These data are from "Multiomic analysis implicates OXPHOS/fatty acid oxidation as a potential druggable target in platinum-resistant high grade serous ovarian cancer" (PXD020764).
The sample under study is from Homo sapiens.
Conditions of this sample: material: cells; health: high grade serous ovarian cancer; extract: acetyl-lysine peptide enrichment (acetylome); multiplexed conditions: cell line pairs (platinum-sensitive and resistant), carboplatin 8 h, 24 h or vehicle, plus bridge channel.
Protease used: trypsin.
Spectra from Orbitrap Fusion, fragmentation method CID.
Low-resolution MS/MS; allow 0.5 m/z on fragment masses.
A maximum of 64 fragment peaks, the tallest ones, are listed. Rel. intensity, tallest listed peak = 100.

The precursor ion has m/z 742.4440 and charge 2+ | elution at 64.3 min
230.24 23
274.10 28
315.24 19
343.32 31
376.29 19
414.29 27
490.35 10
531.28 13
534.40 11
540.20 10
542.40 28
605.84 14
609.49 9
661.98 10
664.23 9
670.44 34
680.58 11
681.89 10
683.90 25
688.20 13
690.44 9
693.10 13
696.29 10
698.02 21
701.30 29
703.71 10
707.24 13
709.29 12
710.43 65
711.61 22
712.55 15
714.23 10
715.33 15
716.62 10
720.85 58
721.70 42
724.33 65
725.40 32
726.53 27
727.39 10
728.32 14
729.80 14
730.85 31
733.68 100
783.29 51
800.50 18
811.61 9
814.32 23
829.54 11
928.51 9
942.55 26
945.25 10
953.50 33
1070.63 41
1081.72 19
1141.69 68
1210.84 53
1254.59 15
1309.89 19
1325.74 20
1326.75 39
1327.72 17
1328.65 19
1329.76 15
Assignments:
| m/z | ion |
|---|---|
| 274.10 | y2 |
| 531.28 | y4 |
| 701.30 | y5 |
| 942.55 | y7 |
| 1070.63 | y8 |
| 1141.69 | y9 |
| 343.32 | b1 |
| 414.29 | b2 |
| 542.40 | b3 |
| 670.44 | b4 |
| 953.50 | b6 |
| 1081.72 | b7 |
| 1210.84 | b8 |
| 605.84 | b8^2+ |
| 1309.89 | b9 |
| 315.24 | a1 |
| 733.68 | p-H2O^2+ |
Suggested sequence: [TMT6plex]-LAQQIK[Acetyl]QEVR [near certain]
Mods: a TMT 6/10/11-plex tag on the N-terminus and acetylation on K6
Formula: C62[13C]4H115N18[15N]O19
Calculated mass: 1482.8721 Da
Precursor error: +0.9 ppm
Bonds covered: 9 of 9
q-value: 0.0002
Organism: Homo sapiens
Observed mass: 1482.873 Da
Order not fixed by the main ion series: none